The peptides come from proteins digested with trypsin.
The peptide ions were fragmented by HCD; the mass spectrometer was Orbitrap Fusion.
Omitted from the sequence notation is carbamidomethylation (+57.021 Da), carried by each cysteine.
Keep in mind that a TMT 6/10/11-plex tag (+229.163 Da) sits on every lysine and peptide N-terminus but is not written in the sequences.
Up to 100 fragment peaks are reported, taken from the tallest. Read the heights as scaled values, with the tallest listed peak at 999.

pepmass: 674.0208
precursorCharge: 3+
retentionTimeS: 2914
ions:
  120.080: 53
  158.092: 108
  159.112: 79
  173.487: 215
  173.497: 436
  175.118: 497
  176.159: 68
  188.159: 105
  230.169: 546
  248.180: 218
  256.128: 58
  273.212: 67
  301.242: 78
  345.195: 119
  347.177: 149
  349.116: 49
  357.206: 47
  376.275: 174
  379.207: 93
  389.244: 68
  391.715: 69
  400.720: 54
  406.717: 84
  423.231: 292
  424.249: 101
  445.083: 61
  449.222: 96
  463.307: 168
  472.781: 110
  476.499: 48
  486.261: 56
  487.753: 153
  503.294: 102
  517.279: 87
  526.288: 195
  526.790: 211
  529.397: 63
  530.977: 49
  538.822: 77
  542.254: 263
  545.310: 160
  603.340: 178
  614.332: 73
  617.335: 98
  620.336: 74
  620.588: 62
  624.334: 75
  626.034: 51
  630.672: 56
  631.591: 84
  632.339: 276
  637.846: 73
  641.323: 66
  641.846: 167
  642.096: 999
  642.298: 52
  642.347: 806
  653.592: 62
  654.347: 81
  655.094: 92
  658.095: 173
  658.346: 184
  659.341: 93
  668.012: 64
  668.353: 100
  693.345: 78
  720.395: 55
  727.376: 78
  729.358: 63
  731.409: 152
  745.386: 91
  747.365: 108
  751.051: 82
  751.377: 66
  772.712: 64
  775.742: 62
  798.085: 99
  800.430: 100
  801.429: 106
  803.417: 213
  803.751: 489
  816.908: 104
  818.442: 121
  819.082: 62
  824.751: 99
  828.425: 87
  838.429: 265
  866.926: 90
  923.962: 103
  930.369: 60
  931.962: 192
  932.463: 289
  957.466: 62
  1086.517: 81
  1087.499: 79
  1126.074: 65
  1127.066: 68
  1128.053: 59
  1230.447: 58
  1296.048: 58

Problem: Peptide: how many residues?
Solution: 16 amino acid residues.

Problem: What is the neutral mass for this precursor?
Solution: Mass (neutral) 2019.041 Da, computed as (m/z − 1.00728) × 3.

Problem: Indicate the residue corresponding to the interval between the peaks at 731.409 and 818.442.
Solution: The difference is 87.033, which corresponds to serine (S), residue mass 87.032.

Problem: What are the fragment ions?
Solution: 175.118 [y1 +R] | 389.244 [y3 +TL] | 503.294 [y4 +N] | 423.231 [y7++ +GRE] | 487.753 [y8++ +E] | 838.429 [y15++] | 345.195 [b1 +D] | 545.310 [b3 +TV] | 632.339 [b4 +S] | 731.409 [b5 +V] | 818.442 [b6 +S] | 866.926 [b14++] | 158.092 [y1-NH3] | 486.261 [y4-NH3] | 828.425 [y7-NH3] | 957.466 [y8-NH3] | 1086.517 [y9-NH3] | 614.332 [b4-H2O] | 800.430 [b6-H2O] | 668.012 [parent-H2O+++] | 230.169 [tag ion] | 668.353 [parent-H2O+++ isotope]

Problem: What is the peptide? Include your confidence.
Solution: DTVSVSVEEGRENTLR (95%)

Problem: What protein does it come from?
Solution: Bifunctional glutamate/proline--tRNA ligase (EPRS1, A0A8D1MZQ5), residues 51 to 66; number of other genes with the same peptide: 6.